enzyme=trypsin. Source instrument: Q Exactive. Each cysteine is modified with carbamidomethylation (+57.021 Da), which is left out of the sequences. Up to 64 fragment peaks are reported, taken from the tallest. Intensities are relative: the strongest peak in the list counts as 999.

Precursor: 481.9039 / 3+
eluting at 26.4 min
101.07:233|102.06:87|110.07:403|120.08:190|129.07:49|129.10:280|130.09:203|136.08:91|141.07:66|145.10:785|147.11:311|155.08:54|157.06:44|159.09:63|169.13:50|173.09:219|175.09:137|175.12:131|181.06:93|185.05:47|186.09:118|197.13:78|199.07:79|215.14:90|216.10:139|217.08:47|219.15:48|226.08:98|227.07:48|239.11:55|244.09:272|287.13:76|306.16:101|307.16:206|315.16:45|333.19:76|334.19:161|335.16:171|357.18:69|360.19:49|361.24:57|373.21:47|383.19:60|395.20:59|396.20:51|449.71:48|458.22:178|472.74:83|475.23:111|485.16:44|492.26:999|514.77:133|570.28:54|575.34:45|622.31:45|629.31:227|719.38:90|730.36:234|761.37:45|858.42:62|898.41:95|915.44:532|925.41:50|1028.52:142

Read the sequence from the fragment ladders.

The neutral mass is 1442.690 Da for the 3+ precursor at m/z 481.9039.

y fragments, read from the C-terminus, starting with one water and one proton (19.018):
y1 175.12: +156.10 = R
y3 395.20: +220.08 = a gap that may be G + Y (this step gives no order)
y4 492.26: +97.06 = P
y5 629.31: +137.05 = H
y6 730.36: +101.05 = T
y7 858.42: +128.06 = Q
y8 915.44: +57.02 = G
y9 1028.52: +113.08 = L/I
Whole peptide (MH+) minus the last y ion: 415.18 = a gap, not read here

Stepping through the b ions from the N-terminus, beginning from a proton (1.007):
b2 173.09: +172.08 = a gap that may be A + T (this step gives no order)
b3 287.13: +114.04 = N

Across the two ladders, b 287.13 to the complement of y 1028.52: 129.05 = E

These singly charged ions give only part of the sequence: (172.08 Da)NELGQTHP(220.08 Da)R. L = Leu or Ile.

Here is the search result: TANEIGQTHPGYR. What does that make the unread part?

172.08: TA, 172.085 by calculation
220.08: GY, 220.085 by calculation
Peptide mass: 1442.690 Da (calculated).

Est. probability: 99%
Matched peaks: 101.07: immonium Q, 102.06: immonium E, 110.07: immonium H, 136.08: immonium Y, 145.10: a2, 155.08: b2-H2O, 173.09: b2, 175.12: y1, 186.09: AN internal, 216.10: NE-CO internal, 226.08: NE-H2O internal, 239.11: TH internal, 244.09: NE internal, 287.13: b3, 315.16: y5^2, 357.18: NEI internal, 395.20: y3, 449.71: y8-NH3^2, 458.22: y8^2, 475.23: y4-NH3, 492.26: y4, 514.77: y9^2, 570.28: y10-H2O^2, 629.31: y5, 730.36: y6, 858.42: y7, 898.41: y8-NH3, 915.44: y8, 1028.52: y9